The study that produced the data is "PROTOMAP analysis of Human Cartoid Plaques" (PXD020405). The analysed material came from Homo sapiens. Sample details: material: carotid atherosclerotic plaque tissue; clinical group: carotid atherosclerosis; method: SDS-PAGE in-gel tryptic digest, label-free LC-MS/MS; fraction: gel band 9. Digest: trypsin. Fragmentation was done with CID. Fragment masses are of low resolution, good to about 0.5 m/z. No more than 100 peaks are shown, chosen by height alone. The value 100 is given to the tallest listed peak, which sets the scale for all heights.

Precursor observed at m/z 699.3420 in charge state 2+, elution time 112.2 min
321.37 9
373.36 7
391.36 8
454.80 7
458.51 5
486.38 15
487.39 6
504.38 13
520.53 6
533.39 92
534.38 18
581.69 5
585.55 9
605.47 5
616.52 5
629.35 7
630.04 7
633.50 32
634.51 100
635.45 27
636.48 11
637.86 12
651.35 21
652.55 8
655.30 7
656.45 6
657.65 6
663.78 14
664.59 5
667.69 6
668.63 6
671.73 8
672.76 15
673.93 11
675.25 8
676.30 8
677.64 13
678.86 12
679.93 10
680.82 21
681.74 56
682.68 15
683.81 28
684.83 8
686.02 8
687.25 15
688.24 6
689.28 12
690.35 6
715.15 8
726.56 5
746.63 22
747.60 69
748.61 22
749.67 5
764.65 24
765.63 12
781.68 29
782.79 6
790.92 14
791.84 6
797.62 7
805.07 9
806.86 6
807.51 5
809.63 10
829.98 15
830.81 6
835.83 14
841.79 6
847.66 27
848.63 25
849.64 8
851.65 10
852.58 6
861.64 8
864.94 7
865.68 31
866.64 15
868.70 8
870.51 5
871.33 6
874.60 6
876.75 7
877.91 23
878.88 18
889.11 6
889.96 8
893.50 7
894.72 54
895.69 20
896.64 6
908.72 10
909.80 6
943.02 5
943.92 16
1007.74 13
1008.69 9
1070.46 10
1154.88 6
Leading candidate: ENFLFLTPDC(+71.04)K 75%
Explained peaks:
y2: 321.37
y4: 533.39
y5: 634.51
y6: 747.60
y7: 894.72
y8: 1007.74
y9: 1154.88
b3: 391.36
b4: 504.38
b5: 651.35
b6: 764.65
b7: 865.68
y5-H2O: 616.52
y7-H2O: 876.75
b3-H2O: 373.36
b4-H2O: 486.38
b5-H2O: 633.50
b6-H2O: 746.63
b7-H2O: 847.66
y4+i: 534.38
y5+i: 635.45
y6+i: 748.61
b6+i: 765.63
b7+i: 866.64
y7+i: 895.69
y8+i: 1008.69